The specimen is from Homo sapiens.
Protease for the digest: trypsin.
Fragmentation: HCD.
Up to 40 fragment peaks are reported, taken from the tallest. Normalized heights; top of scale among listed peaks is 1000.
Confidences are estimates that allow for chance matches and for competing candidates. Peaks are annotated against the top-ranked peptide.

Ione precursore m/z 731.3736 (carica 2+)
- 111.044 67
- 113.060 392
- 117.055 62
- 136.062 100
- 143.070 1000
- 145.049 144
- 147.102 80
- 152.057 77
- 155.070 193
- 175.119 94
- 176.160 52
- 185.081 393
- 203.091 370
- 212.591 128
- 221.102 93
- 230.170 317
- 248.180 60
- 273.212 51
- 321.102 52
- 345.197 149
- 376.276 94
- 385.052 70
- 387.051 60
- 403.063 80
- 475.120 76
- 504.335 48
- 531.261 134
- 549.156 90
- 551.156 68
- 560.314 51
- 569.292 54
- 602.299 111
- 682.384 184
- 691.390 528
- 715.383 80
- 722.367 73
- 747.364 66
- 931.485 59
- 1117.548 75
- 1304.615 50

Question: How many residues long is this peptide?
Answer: 8 residues.

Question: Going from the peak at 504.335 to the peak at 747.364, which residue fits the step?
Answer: With a residue mass of 243.030, tyrosine (Y) with phosphorylation matches the gap of 243.029.

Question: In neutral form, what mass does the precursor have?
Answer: Evaluating 2 × (m/z − 1.00728) gives 1460.733 Da.

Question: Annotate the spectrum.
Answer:
mz,ion
376.276,y1
504.335,y2
747.364,y3
931.485,y5
1117.548,y7
345.197,b1
531.261,b3
602.299,b4
715.383,b5
682.384,p-H3PO4 2+
722.367,p-H2O 2+
230.170,intact tag

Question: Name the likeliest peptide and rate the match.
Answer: [TMT6plex]-DGEAIY[Phospho]QK[TMT6plex]
Assignment confidence: 99%

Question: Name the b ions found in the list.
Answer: b1, b3, b4 and b5.

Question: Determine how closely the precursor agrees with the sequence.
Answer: By calculation the m/z is 731.3732, which means an error of +0.6 ppm.

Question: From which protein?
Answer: Docking protein 5 (DOK5, Q9P104), residues 215 to 222.

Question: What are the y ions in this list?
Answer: y1, y2, y3, y5 and y7.